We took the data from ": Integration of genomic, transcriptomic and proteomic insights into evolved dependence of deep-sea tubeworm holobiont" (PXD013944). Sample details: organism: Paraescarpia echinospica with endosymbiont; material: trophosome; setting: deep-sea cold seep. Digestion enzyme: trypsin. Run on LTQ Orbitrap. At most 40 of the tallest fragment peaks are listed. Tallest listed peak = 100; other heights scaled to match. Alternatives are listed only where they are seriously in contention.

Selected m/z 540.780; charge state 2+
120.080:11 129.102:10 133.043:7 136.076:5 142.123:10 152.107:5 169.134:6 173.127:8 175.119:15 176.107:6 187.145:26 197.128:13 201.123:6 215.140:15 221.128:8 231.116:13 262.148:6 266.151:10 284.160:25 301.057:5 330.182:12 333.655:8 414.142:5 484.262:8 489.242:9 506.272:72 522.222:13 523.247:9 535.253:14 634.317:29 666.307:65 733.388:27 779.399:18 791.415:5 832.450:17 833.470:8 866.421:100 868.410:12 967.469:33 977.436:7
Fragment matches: 133.04 (immonium C(cam)), 136.08 (immonium Y), 173.13 (int. SL-CO), 175.12 (y1), 187.15 (a2), 197.13 (b2-H2O), 201.12 (int. SL), 215.14 (b2), 284.16 (b3-H2O), 333.66 (y5^2+), 489.24 (y4-NH3), 506.27 (y4), 666.31 (y5), 866.42 (y7), 967.47 (y8)
Interpretation: LTSLC[Carbamidomethyl]PYAR
Confidence in the match: 99%
Modified residues: carbamidomethylation on C5; Molecular formula: C47H77N13O14S; Bonds covered: 5 of 8; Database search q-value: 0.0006